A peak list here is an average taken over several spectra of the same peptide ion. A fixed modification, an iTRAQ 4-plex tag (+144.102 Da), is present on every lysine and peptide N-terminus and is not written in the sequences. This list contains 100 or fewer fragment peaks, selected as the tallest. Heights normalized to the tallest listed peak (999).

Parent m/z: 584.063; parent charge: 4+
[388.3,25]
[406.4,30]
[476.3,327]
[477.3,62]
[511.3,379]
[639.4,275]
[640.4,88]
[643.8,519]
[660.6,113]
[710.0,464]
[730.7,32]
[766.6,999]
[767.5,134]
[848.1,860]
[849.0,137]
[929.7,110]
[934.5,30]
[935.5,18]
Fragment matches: 476.3 (y3 +ANK), 639.4 (y4 +Y), 710.0 (b10++), 766.6 (b11++ +L), 511.3 (b11+++), 848.1 (b12++ +Y), 929.7 (b13++ +Y), 643.8 (b14+++ +A), 388.3 (y2-NH3), 477.3 (y3 13C), 640.4 (y4 13C)
Sequences that fit:
1. RHPYFYAPELLYYANK | probable, 90%
Mods: only the fixed ones | Theoretical neutral mass: 2332.2248 Da | Bonds covered: 5 of 15 | Residues whose order the peaks leave open: R1-L10, N15-K16

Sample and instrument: The material is from Arabidopsis thaliana. MS2 fragmentation method: CID. Fragment tolerance: 0.5 m/z.